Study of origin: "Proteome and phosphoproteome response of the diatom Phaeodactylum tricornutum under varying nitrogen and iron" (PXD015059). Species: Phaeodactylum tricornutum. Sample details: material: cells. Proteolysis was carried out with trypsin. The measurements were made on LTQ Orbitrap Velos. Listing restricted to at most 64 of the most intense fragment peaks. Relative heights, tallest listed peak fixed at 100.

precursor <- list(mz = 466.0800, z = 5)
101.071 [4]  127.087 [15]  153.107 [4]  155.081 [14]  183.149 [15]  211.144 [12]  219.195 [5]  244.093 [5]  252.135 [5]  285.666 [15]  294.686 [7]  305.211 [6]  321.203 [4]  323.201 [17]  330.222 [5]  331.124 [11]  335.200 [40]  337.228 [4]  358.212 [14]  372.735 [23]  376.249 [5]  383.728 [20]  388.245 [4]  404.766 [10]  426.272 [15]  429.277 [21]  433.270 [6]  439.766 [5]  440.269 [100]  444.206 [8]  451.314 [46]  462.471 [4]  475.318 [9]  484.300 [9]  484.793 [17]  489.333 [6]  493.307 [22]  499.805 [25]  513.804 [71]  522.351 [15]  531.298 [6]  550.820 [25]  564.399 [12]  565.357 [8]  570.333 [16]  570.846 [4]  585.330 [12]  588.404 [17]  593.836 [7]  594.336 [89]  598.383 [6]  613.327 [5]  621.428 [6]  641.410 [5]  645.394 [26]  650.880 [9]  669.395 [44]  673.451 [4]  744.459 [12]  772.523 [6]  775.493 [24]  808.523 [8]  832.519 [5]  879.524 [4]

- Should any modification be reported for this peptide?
  Yes, modified as follows: an iTRAQ 8-plex tag on the N-terminus and an iTRAQ 8-plex tag on K15.

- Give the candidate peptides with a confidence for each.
  1. (+304.21)-QHVPIFISDQLVGHK(+304.21) - 0.90

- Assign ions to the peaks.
  y1 451.314, y2^2 294.686, y3 645.394, y3^2 323.201, y4 744.459, y4^2 372.735, y5^2 429.277, y6^2 493.307, y7^2 550.820, y8^2 594.336, y9^2 650.880, b1 433.270, b2 570.333, b2^2 285.666, b3 669.395, b3^2 335.200, b4^2 383.728, b5 879.524, b5^2 440.269, b6^2 513.804, y6-NH3^2 484.793, y8-H2O^2 585.330, a3 641.410, p-H2O^5 462.471, internal PI-CO 183.149, internal PI 211.144, internal DQ 244.093, internal SDQ 331.124, internal PIF 358.212, internal ISDQ 444.206, immonium Q 101.071, intact tag 305.211

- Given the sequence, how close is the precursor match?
  Theory gives m/z 466.0756; the error is then +9.3 ppm.

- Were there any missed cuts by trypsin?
  No missed cleavages.